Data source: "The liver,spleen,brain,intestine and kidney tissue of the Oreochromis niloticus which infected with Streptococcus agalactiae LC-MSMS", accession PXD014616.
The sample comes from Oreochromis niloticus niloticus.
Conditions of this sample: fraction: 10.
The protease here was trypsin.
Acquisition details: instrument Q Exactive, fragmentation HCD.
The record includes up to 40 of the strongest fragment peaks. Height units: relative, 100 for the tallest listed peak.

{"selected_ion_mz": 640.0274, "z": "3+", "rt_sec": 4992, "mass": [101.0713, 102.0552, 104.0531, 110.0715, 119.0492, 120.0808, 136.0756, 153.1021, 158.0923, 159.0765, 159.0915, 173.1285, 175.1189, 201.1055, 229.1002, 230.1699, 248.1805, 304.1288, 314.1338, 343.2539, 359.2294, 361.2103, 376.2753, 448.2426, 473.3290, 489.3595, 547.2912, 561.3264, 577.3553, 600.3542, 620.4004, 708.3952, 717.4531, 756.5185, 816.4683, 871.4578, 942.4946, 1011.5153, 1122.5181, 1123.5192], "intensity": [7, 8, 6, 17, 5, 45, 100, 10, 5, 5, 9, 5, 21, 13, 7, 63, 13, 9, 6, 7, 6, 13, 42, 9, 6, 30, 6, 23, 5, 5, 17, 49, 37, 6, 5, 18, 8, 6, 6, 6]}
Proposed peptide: (+229.16)-MSLFYASATPMLK(+229.16) (confidence 0.99)
Molecular formula: C83[13C]8H146N16[15N]2O22S2
Error: +4.9 ppm
Share of listed intensity explained: 75%
Bonds covered: 10 of 12
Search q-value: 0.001
From protein: Family with sequence similarity 49 member Ba (LOC100704126, A0A669CME4)
Position in protein: 215-227
Observed mass: 1917.060 Da
Annotated peaks: 376.2753 y1; 489.3595 y2; 620.4004 y3; 717.4531 y4; 359.2294 y4^2; 361.2103 b1; 448.2426 b2; 561.3264 b3; 708.3952 b4; 871.4578 b5; 942.4946 b6; 1011.5153 b7-H2O; 159.0765 internal-AS; 201.1055 internal-PM-CO; 229.1002 internal-PM; 104.0531 immonium M; 120.0808 immonium F; 136.0756 immonium Y; 230.1699 intact tag